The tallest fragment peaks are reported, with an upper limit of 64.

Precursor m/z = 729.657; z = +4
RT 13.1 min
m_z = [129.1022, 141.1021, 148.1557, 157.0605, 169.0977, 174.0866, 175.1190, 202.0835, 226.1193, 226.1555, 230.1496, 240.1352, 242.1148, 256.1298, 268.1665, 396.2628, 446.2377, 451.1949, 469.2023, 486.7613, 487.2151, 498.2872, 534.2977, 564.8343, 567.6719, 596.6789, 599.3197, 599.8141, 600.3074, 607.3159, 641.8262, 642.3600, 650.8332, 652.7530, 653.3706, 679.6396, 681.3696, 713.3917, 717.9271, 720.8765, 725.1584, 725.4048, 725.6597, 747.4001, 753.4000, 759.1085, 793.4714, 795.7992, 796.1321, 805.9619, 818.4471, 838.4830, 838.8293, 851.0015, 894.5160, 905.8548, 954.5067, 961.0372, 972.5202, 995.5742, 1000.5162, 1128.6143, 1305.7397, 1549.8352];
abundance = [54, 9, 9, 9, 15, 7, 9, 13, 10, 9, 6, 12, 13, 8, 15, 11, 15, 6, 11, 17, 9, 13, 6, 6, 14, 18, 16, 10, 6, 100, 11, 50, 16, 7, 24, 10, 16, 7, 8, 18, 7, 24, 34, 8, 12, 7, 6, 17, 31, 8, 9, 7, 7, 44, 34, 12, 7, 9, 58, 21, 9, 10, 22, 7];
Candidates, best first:
  NSSNKPAVTTKSPAVKPAAAPKQPVGGGQK, probability 90%
Chemical formula: C126H215N39O40; Calculated mass: 2914.5989 Da; Precursor neutral mass: 2914.599 Da
Fragment ions:
y1-H2O	129.10
a2	174.09
b2	202.08
internal PAA	240.14
internal SPA	256.13
internal PAV	268.17
internal KPAV	396.26
y5	446.24
y10(2+)	498.29
y18(3+)	567.67
y19(3+)	596.68
b12-H2O(2+)	599.32
b12-NH3(2+)	599.81
y7	642.36
y14(2+)	653.37
precursor-H2O(4+)	725.16
precursor-NH3(4+)	725.40
precursor-NH3(4+)+i	725.66
y8-NH3	753.40
y25(3+)	795.80
y25(3+)+i	796.13
b16(2+)	805.96
y26(3+)	838.48
y18(2+)	851.00
y19(2+)	894.52
b20(2+)	961.04
a10	972.52
y10	995.57
b10	1000.52
b11	1128.61
y14	1305.74

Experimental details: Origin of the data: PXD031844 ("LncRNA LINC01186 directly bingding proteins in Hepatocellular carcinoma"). Species of origin: Homo sapiens. Cleavage enzyme: trypsin. The instrument in this experiment was Orbitrap Fusion; ions were fragmented by HCD.